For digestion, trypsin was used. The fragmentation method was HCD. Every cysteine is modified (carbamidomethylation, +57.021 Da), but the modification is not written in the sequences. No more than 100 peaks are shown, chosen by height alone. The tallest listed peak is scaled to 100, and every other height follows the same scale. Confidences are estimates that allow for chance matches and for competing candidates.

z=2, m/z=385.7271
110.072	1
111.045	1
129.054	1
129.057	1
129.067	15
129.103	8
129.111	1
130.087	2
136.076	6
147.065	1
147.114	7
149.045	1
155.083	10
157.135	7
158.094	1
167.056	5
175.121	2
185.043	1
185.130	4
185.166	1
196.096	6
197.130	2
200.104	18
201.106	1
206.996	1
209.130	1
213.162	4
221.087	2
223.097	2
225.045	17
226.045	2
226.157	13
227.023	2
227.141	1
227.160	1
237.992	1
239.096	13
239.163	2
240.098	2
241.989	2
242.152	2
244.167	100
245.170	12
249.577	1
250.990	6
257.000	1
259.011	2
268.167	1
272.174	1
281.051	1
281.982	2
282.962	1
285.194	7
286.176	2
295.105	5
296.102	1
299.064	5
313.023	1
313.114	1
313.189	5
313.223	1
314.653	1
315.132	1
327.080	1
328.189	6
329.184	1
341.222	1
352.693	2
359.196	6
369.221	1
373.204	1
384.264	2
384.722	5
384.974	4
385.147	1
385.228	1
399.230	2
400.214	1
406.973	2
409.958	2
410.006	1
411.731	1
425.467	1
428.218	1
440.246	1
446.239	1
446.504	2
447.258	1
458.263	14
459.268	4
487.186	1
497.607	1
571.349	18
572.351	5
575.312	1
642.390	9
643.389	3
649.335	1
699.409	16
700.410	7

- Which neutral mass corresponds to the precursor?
  Applying (m/z − 1.00728) × 2 yields 769.440 Da.

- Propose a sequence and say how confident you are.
  AGALVDPK
Probability correct: 0.99

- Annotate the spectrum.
  - b2, 129.067
- y1-H2O, 129.103
- y1-NH3, 130.087
- y1, 147.114
- AL-CO internal, 157.135
- AL internal, 185.130
- LV-CO internal, 185.166
- b3, 200.104
- b3 13C, 201.106
- LV internal, 213.162
- y2-H2O, 226.157
- y2-NH3, 227.141
- y2-H2O 13C, 227.160
- GAL internal, 242.152
- y2, 244.167
- y2 13C, 245.170
- a4, 285.194
- y5^2+, 286.176
- b4, 313.189
- LVD internal, 328.189
- GALV internal, 341.222
- y3, 359.196
- y4, 458.263
- y4 13C, 459.268
- y5, 571.349
- y5 13C, 572.351
- y6, 642.390
- y6 13C, 643.389
- y7, 699.409
- y7 13C, 700.410

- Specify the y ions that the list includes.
  y1, y2, y3, y4, y5, y6 and y7.

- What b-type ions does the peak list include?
  b2, b3 and b4.

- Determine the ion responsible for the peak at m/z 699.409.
  m/z 699.409 is identified as y7, representing the last 7 residues (GALVDPK), charge 1+.

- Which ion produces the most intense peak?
  The peak at m/z 244.167 belongs to y2, i.e. the last 2 residues (PK), charge 1+.